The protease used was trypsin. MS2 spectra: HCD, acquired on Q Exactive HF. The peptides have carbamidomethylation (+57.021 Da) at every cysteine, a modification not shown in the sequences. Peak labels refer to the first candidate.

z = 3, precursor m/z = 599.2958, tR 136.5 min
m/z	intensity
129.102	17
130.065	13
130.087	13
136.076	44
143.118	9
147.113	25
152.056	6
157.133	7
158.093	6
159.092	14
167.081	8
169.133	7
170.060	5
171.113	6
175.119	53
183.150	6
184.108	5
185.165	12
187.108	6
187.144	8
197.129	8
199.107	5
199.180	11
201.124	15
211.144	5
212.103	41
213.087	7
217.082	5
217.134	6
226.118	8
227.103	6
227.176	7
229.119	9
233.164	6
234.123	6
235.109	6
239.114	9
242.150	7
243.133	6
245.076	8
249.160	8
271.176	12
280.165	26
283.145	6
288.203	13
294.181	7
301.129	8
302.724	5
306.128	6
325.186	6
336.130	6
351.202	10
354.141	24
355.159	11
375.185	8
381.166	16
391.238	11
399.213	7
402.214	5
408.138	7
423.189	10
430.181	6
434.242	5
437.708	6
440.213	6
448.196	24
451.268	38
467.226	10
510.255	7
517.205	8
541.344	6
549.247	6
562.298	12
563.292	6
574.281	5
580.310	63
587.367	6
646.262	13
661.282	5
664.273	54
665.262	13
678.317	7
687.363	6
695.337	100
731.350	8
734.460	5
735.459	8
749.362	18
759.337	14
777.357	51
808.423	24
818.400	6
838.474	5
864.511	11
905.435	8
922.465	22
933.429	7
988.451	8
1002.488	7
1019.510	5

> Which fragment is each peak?
mz,ion
175.119,y1 +R
288.203,y2 +L
451.268,y3 +Y
580.310,y4 +E
695.337,y5 +D
808.423,y6 +I
922.465,y7 +N
1019.510,y8 +P
448.196,b3 +FYH
549.247,b4 +T
664.273,b5 +D
777.357,b6 +I
437.708,b7^2+ +P
988.451,b8 +N
158.093,y1-NH3
271.176,y2-NH3
434.242,y3-NH3
562.298,y4-H2O
678.317,y5-NH3
905.435,y7-NH3
1002.488,y8-NH3
646.262,b5-H2O
283.145,a2
749.362,a6
183.150,internal IP-CO
184.108,internal PN-CO
201.124,internal DI-CO
211.144,internal IP
212.103,internal PN
217.082,internal TD
229.119,internal DI
239.114,internal HT
245.076,internal DE
301.129,internal YH
325.186,internal IPN
336.130,internal HTD-H2O
354.141,internal HTD
408.138,internal DEY
440.213,internal DIPN
467.226,internal HTDI
517.205,internal YHTD
136.076,Imm-Y

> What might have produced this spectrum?
FYHTDIPNIDEYLR
Certainty: firm, 99%

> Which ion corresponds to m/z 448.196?
m/z 448.196 is identified as b3, representing the first 3 residues (FYH), charge 1+.

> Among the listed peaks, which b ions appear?
b3, b4, b5, b6, b7 and b8.

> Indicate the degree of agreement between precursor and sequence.
The computed m/z is 599.2932; the error is therefore +4.4 ppm.

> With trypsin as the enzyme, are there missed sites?
No missed sites.